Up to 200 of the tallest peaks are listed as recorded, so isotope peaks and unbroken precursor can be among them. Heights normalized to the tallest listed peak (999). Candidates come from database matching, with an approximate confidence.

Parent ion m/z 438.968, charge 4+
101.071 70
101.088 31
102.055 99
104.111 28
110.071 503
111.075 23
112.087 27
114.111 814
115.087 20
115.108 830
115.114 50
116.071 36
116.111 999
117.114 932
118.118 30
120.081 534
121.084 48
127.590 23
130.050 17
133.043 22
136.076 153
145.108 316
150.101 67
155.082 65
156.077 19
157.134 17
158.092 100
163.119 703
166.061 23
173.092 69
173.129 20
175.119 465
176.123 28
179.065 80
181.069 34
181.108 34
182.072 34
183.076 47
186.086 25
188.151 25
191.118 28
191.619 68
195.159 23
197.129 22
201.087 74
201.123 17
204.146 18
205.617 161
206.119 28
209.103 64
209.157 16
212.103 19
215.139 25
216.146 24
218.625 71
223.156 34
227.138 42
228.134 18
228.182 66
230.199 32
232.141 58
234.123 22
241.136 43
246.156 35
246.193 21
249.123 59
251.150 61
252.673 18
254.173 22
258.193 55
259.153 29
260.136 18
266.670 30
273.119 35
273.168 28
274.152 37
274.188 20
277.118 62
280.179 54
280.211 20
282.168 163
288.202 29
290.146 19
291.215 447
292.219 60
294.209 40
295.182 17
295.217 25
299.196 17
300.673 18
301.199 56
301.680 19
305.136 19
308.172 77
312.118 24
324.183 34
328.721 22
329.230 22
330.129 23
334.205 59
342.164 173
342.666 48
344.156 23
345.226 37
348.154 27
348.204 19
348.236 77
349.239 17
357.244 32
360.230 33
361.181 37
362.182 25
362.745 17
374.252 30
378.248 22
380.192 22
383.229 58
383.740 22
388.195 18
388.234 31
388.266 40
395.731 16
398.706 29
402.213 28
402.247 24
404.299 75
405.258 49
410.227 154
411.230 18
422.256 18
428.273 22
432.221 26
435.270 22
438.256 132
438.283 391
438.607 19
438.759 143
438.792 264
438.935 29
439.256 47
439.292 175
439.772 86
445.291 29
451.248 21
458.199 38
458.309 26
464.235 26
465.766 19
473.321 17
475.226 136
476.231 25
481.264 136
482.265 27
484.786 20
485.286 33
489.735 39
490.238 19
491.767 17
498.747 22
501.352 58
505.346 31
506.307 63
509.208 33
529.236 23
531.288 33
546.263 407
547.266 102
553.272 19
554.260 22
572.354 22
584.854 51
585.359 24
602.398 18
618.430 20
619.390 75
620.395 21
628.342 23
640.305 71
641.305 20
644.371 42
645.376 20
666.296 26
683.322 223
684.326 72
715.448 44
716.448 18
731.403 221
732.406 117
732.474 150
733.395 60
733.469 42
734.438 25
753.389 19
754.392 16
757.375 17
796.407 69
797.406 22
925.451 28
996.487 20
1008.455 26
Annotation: 175.12 y1+ | 290.15 y2+ | 361.18 y3+ | 475.23 y4+ | 546.26 y5+ | 683.32 y6+ | 342.16 y6++ | 796.41 y7+ | 398.71 y7++ | 925.45 y8+ | 996.49 y9+ | 498.75 y9++ | 282.17 b1+ | 410.23 b2+ | 205.62 b2++ | 481.26 b3+ | 241.14 b3++ | 757.38 b5+ | 158.09 y1-NH3+ | 273.12 y2-NH3+ | 344.16 y3-NH3+ | 458.20 y4-NH3+ | 529.24 y5-NH3+ | 666.30 y6-NH3+ | 554.26 y10-H2O++ | 464.24 b3-NH3+ | 254.17 a1+ | 312.12 int EAE-H2O | 330.13 int EAE | 348.15 int AFE | 362.18 int ELH-H2O | 380.19 int ELH | 101.07 imm Q | 102.06 imm E | 110.07 imm H | 112.09 imm R-NH3 | 120.08 imm F | 145.11 intact tag | 114.11 reporter | 115.11 reporter | 115.11 reporter | 116.11 reporter | 117.11 reporter | 111.08 imm H isotope | 118.12 reporter isotope | 121.08 imm F isotope | 176.12 y1+ isotope | 206.12 b2++ isotope | 342.67 y6++ isotope | 411.23 b2+ isotope | 476.23 y4+ isotope | 482.27 b3+ isotope | 547.27 y5+ isotope | 684.33 y6+ isotope | 797.41 y7+ isotope
First choice: (itraq4)-HQAFEAELHANADR
Match probability: 99%
PTMs: an iTRAQ 4-plex tag on the N-terminus
Bonds covered: 12 of 13
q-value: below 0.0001
Protein: Spectrin alpha chain, non-erythrocytic 1 (Sptan1, P16546)
Residues: 1592-1605
Species: Mus musculus
Neutral mass: 1751.843 Da
Residues the ladder does not order: F4-E5

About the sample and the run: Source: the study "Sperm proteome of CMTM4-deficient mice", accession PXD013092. Sample source (organism): Mus musculus. Sample details: material: sperm; itraq mix: Cmtm4 knockout and wild type. Enzyme: trypsin. Acquisition instrument: Q Exactive.